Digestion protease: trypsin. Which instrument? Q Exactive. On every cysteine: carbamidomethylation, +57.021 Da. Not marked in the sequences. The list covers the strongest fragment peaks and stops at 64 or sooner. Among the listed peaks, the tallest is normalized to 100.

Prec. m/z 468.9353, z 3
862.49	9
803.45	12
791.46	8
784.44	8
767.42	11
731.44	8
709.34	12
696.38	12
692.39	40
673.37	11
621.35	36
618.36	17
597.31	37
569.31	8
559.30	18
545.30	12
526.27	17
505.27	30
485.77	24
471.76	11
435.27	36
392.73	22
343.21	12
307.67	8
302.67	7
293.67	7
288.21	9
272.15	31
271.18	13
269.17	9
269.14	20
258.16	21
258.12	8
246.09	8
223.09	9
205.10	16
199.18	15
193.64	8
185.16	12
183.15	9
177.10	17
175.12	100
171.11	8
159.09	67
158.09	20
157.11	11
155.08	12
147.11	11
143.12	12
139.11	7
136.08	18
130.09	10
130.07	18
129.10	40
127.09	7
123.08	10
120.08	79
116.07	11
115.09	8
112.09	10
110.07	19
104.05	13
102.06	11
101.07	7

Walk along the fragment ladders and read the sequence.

With a charge of 3+, the precursor at m/z 468.9353 amounts to 1403.784 Da as a neutral molecule.

y series read C-terminus first; origin at water plus a proton (19.018):
y1 175.12: +156.10 = R
y2 288.21: +113.09 = L/I
y3 435.27: +147.06 = F
y4 621.35: +186.08 = W
y5 692.39: +71.04 = A
y6 791.46: +99.07 = V
y7 862.49: +71.03 = A
Last y -> MH+ (whole peptide): 542.30 = an open gap

Together the steps give [gap 542.30]AVAWFLR, with each open stretch written as its mass. Read L as L or I.

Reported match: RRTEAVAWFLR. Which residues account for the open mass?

Gap 542.30 -> RRTE (542.292)
Total: 1403.779 Da calculated, 1403.784 Da from the precursor.

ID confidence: secure, 99%
Fragment annotation:
imm E	102.06
imm R-NH3	112.09
imm F	120.08
AV-CO internal	143.12
b2 2+	157.11
y1-NH3	158.09
imm W	159.09
AV internal	171.11
y1	175.12
AW internal	258.12
RT internal	258.16
y2-NH3	271.18
b4 2+	272.15
y2	288.21
y4-NH3 2+	302.67
b5 2+	307.67
b7 2+	392.73
y3	435.27
b8 2+	485.77
b4-NH3	526.27
b9 2+	559.30
b5-NH3	597.31
y4	621.35
y5	692.39
b6-NH3	696.38
b7-NH3	767.42
b7	784.44
y6	791.46
y7	862.49